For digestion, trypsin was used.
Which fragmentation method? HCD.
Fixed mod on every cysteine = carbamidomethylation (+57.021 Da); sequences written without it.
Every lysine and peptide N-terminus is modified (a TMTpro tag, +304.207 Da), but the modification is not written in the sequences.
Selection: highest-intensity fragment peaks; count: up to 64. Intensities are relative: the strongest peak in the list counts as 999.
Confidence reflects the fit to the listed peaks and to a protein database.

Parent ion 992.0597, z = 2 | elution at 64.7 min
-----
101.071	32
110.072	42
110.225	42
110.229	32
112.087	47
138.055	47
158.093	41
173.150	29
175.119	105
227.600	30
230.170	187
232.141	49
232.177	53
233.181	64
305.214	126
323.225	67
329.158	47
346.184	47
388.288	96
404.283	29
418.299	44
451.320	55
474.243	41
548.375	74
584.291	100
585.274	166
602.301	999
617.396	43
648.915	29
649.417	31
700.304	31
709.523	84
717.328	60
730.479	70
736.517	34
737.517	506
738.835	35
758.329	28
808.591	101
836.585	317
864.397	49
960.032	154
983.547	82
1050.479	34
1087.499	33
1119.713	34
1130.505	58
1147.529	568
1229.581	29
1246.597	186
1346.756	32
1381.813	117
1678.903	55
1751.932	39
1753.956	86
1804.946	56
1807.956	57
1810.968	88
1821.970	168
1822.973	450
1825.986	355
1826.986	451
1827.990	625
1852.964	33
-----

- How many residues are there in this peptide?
  Peptide length = 11 residues.

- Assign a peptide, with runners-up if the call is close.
  KVPWFDQQNGR
Posterior probability: 99%

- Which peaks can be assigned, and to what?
  * 175.119 = y1
* 232.141 = y2
* 346.184 = y3
* 474.243 = y4
* 602.301 = y5
* 717.328 = y6
* 864.397 = y7
* 1050.479 = y8
* 1147.529 = y9
* 1246.597 = y10
* 737.517 = b1
* 836.585 = b2
* 1119.713 = b4
* 1381.813 = b6
* 158.093 = y1-NH3
* 329.158 = y3-NH3
* 585.274 = y5-NH3
* 700.304 = y6-NH3
* 1130.505 = y9-NH3
* 1229.581 = y10-NH3
* 709.523 = a1
* 808.591 = a2
* 983.547 = precursor-NH3++
* 101.071 = imm Q
* 112.087 = imm R-NH3
* 305.214 = cleaved tag

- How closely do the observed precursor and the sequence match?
  theoretical_mz=992.0564; error=+3.3 ppm.